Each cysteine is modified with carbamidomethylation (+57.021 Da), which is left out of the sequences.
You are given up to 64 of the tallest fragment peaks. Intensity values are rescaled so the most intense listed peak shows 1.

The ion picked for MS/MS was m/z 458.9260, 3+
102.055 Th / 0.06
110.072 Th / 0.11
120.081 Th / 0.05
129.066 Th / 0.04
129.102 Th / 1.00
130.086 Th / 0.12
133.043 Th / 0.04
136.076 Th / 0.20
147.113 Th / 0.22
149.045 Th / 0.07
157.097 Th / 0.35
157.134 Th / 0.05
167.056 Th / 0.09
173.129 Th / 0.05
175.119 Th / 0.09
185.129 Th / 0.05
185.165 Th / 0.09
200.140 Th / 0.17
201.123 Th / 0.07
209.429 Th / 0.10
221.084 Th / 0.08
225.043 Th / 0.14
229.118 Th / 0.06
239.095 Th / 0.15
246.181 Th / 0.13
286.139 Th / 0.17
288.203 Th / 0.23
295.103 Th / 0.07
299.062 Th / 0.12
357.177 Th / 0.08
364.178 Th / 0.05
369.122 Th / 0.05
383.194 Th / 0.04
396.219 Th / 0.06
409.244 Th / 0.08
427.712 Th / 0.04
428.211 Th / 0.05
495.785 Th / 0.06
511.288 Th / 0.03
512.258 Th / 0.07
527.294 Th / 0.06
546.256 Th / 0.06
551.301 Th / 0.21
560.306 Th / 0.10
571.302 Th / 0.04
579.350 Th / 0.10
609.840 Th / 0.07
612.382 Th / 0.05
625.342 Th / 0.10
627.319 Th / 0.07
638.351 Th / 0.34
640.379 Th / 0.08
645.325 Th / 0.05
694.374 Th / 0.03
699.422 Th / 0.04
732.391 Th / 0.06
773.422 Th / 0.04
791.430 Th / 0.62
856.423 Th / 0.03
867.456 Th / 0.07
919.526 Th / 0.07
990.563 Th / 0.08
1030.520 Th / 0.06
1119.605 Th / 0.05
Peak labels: y_1 +K at 147.113, y_2 +V at 246.181, y_3 +Y at 409.244, y_5 +GI at 579.350, y_6 +D at 694.374, y_7 +P at 791.430, y_7++ at 396.219, y_8 +K at 919.526, y_9 +A at 990.563, y_9++ at 495.785, y_10 +E at 1119.605, y_10++ at 560.306, y_11++ +V at 609.840, y_12++ +G at 638.351, b_2 +VG at 157.097, y_1-NH3 at 130.086, y_7-H2O at 773.422, y_10-H2O++ at 551.301, a_2 at 129.102, int(AK) at 200.140, int(VE-CO) at 201.123, int(VE) at 229.118, int(GVE) at 286.139, int(GVEA) at 357.177, int(PDGI) at 383.194, int(PDGIY) at 546.256, int(PDGIYV) at 645.325, immonium E at 102.055, immonium Y at 136.076
Peptide: VGVEAKPDGIYVK
How sure: 99%
Competing matches: none found
Calculated mass: 1373.7555 Da
Error: +0.5 ppm
Share of listed intensity explained: 65%
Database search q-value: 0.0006
Protein's organism: Cupriavidus necator
Peptide ends: one end was not made by the enzyme

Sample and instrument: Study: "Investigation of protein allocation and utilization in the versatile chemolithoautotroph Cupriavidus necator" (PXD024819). Taxonomy: Cupriavidus necator H16. Bead-beating lysis in urea/TEAB, DTT reduction, chloroacetamide alkylation, Lys-C and trypsin digestion, SPE cleanup; nanoLC C18 (50 cm) 90 min gradient on Q Exactive HF, data-dependent top-8 acquisition, label-free. The sample: strain: H16 (DSM 428); genome: GCA_000009285.2; material: whole cells; setting: chemostat steady state; medium: minimal medium, ammonium limitation (fructose carbon source); dilution rate: 0.20 per hour. Digest: trypsin. Precursors were fragmented using HCD; instrument: Q Exactive HF.